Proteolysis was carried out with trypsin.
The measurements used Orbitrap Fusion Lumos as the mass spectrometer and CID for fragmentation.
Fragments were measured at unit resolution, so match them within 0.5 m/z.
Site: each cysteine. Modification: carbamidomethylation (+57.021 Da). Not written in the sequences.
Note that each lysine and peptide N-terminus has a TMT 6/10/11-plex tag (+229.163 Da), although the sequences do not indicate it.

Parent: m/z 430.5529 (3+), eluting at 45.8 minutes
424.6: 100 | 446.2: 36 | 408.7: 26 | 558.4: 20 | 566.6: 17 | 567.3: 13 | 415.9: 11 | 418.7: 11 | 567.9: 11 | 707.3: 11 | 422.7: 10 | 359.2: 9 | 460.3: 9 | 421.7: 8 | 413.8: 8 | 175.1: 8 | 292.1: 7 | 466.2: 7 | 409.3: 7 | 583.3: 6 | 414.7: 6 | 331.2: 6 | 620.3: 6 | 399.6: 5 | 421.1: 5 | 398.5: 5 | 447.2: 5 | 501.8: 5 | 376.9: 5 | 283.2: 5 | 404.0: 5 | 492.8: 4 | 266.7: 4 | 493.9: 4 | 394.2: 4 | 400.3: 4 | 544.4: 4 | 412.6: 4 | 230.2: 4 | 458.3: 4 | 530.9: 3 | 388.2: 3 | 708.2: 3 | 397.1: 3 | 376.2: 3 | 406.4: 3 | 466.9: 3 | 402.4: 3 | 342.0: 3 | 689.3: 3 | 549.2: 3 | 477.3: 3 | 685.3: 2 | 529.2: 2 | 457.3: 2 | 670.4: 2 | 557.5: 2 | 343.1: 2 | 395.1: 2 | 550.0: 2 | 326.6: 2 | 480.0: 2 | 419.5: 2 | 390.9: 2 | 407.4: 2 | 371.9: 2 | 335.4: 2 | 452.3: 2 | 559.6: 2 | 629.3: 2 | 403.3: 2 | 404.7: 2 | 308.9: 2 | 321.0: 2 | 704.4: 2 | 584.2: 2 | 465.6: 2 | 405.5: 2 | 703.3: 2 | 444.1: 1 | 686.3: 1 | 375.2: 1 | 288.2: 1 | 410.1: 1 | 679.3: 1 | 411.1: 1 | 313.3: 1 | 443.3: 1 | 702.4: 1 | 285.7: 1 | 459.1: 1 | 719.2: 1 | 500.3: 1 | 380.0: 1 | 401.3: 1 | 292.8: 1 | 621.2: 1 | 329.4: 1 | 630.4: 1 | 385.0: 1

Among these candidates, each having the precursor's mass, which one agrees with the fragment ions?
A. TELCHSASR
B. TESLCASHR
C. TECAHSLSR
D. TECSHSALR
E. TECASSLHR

Best fit: D
b and y ions matched: 8 for A, 9 for B, 12 for C, 18 for D and 9 for E.

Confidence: 99%
Peak labels:
  175.1 y1
  292.1 y5(2+)
  331.2 b1
  359.2 y3
  415.9 y7(2+)
  422.7 b5(2+)
  424.6 prec-H2O(3+)
  446.2 y4
  447.2 y4 iso1
  460.3 b2
  558.4 b8(2+)
  583.3 y5
  584.2 y5 iso1
  620.3 b3
  621.2 b3 iso1
  670.4 y6
  707.3 b4
  708.2 b4 iso1